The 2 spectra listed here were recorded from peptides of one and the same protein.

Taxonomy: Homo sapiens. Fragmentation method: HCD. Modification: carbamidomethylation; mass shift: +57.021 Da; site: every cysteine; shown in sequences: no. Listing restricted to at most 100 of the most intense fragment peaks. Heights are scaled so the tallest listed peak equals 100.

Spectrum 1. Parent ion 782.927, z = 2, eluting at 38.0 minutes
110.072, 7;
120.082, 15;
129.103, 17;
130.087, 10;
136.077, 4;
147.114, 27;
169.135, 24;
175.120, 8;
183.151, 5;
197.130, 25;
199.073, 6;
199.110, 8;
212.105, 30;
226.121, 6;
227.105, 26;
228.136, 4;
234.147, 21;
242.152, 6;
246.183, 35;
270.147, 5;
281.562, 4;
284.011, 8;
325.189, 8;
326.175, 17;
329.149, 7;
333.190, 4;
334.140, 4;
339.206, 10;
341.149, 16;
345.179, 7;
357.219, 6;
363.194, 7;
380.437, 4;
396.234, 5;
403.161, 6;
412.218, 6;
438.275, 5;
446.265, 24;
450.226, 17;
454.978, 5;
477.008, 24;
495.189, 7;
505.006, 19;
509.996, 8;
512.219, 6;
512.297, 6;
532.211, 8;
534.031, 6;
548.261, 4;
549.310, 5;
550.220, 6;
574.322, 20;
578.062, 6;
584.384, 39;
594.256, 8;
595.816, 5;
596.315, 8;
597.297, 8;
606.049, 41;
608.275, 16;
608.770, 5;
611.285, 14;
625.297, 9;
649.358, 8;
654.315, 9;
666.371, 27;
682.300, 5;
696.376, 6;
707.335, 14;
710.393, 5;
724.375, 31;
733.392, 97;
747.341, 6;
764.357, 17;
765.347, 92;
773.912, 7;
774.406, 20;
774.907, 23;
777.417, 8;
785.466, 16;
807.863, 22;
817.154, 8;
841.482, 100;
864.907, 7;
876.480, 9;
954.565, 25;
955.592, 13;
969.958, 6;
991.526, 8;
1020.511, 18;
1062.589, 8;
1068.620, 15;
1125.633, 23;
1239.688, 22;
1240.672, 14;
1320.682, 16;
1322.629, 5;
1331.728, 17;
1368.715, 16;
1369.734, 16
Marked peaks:
- y(1)+, 147.114
- y(2)+, 246.183
- y(4)+, 446.265
- y(5)+, 574.322
- y(8)+, 841.482
- y(9)+, 954.565
- y(10)+, 1068.620
- y(11)+, 1125.633
- y(12)+, 1239.688
- y(13)+, 1368.715
- y(14)++, 733.392
- b(2)+, 197.130
- b(3)+, 326.175
- b(6)+, 611.285
- b(7)+, 724.375
- b(10)+, 991.526
- y(1)-H2O+, 129.103
- y(1)-NH3+, 130.087
- y(3)-H2O+, 357.219
- b(6)-NH3+, 594.256
- b(7)-NH3+, 707.335
- b(8)-NH3+, 764.357
- a(2)+, 169.135
- a(7)+, 696.376
- prec-H2O++, 773.912
- prec-NH3++, 774.406
- internal-PE-CO, 199.110
- internal-PE, 227.105
- internal-NL, 228.136
- internal-IQ, 242.152
- internal-QAE, 329.149
- internal-PIQ, 339.206
- internal-PEN, 341.149
- internal-PENGNL, 625.297
- prec-NH3++ isotope, 774.907
Top candidate: VPENGNLGPIQAEVK
Conf.: high
Competing matches: none close

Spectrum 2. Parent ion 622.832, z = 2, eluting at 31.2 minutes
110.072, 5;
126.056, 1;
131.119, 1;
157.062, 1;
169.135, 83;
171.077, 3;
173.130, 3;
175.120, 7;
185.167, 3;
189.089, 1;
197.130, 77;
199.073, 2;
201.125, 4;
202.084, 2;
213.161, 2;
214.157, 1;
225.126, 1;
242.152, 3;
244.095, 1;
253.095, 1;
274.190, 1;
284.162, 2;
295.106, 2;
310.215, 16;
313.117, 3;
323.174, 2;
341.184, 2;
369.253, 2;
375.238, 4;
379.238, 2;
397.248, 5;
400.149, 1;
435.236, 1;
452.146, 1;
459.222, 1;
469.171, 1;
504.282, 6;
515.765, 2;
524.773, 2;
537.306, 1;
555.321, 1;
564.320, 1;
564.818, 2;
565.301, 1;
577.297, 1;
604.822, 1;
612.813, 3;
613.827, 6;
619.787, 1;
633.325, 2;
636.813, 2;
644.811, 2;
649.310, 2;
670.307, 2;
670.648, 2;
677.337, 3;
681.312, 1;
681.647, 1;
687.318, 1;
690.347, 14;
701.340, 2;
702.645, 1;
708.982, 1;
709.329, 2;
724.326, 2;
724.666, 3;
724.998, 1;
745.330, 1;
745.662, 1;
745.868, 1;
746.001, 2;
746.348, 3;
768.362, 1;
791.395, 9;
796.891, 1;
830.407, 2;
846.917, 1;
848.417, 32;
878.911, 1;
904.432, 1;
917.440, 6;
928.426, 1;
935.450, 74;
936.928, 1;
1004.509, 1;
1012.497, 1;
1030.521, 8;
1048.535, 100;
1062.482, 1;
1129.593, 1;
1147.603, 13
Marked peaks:
- y(1)+, 175.120
- y(2)+, 274.190
- y(3)+, 375.238
- y(4)+, 504.282
- y(5)+, 633.325
- y(6)+, 690.347
- y(7)+, 791.395
- y(8)+, 848.417
- y(9)+, 935.450
- y(10)+, 1048.535
- y(10)++, 524.773
- y(11)+, 1147.603
- b(2)+, 197.130
- b(3)+, 310.215
- b(4)+, 397.248
- b(6)+, 555.321
- y(8)-H2O+, 830.407
- y(9)-H2O+, 917.440
- y(9)-H2O++, 459.222
- y(10)-H2O+, 1030.521
- y(10)-H2O++, 515.765
- y(11)-H2O+, 1129.593
- y(11)-H2O++, 565.301
- b(4)-H2O+, 379.238
- b(6)-H2O+, 537.306
- a(2)+, 169.135
- a(4)+, 369.253
- prec-H2O++, 613.827
- internal-LS-CO, 173.130
- internal-VL-CO, 185.167
- internal-LS, 201.125
- internal-VL, 213.161
Top candidate: PVLSGTGEETVR
Conf.: high
Competing matches: none close

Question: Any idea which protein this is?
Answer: BTB/POZ domain-containing protein KCTD3 (KCTD3, Q9Y597).

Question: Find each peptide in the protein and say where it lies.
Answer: PVLSGTGEETVR (166-177), VPENGNLGPIQAEVK (684-698).

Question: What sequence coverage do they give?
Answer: They account for 27 of the protein's 815 residues (3%).